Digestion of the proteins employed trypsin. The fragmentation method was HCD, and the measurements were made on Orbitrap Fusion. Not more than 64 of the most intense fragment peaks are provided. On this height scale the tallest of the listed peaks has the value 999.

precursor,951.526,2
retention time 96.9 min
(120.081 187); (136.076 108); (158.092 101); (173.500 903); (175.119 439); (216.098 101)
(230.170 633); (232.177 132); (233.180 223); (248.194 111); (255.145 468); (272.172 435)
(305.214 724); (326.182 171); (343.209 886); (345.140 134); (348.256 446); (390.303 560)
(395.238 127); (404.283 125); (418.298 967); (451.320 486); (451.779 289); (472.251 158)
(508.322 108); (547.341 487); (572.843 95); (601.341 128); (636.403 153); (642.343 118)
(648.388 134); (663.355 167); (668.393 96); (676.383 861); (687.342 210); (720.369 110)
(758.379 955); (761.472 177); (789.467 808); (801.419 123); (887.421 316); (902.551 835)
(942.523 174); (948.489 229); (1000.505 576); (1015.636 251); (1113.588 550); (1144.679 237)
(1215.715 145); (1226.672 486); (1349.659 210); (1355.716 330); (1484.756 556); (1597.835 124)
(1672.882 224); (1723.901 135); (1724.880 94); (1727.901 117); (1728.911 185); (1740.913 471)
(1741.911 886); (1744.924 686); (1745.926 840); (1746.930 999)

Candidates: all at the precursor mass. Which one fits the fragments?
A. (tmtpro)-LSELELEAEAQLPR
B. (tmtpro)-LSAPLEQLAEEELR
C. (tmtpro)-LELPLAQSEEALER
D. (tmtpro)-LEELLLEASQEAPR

(tmtpro)-LEELLLEASQEAPR, labeled D.

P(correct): 99%
Peak annotations:
| m/z | ion |
|---|---|
| 158.092 | y_1-NH3 |
| 175.119 | y_1 |
| 216.098 | SQ internal |
| 255.145 | y_2-NH3 |
| 272.172 | y_2 |
| 305.214 | whole tag |
| 326.182 | y_3-NH3 |
| 343.209 | y_3 |
| 345.140 | SQE internal |
| 390.303 | a_1 |
| 418.298 | b_1 |
| 472.251 | y_4 |
| 547.341 | b_2 |
| 648.388 | a_3 |
| 676.383 | b_3 |
| 687.342 | y_6 |
| 758.379 | y_7 |
| 761.472 | a_4 |
| 789.467 | b_4 |
| 887.421 | y_8 |
| 902.551 | b_5 |
| 942.523 | precursor-H2O++ |
| 1000.505 | y_9 |
| 1015.636 | b_6 |
| 1113.588 | y_10 |
| 1144.679 | b_7 |
| 1215.715 | b_8 |
| 1226.672 | y_11 |
| 1355.716 | y_12 |
| 1484.756 | y_13 |